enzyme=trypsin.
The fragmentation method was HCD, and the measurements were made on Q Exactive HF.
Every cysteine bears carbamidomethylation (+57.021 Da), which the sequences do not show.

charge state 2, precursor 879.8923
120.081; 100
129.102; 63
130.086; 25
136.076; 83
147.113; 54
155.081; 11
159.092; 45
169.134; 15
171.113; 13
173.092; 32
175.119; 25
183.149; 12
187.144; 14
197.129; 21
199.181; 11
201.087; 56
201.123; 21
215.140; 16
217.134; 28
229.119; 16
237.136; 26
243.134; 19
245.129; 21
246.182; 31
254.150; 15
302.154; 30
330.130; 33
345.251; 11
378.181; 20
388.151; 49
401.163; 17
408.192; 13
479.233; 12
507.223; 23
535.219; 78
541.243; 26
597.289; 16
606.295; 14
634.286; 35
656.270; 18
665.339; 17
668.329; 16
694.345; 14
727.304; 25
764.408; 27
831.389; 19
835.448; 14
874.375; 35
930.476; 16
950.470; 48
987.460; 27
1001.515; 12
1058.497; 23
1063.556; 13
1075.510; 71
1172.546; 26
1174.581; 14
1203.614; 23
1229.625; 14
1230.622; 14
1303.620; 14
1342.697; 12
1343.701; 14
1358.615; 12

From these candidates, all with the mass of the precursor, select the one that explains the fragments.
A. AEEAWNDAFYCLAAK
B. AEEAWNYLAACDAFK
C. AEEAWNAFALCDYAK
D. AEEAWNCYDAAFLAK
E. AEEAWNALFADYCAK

AEEAWNALFADYCAK, listed as E. The matched b and y ions number 7 for A, 7 for B, 9 for C, 7 for D and 13 for E.

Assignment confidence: 0.99
Fragment matches: {"imm F": 120.081, "imm Y": 136.076, "y1-18": 129.102, "b2": 201.087, "y1": 147.113, "imm W": 159.092, "y7": 874.375, "b3": 330.130, "a2": 173.092, "y8": 987.460, "y10": 1172.546, "y4": 541.243, "y1-17": 130.086, "y6": 727.304, "y9": 1058.497, "y2-17": 201.123, "y3": 378.181, "y5": 656.270, "b4": 401.163, "y11": 1358.615}
Another precursor seems to contribute: LGMIIDLAHVSVETMK, charge 2, m/z 878.97; its peaks: b2 171.113, b3 302.154, y6 694.345, y8 930.476, y9 1001.515, y11 1229.625, y12 1342.697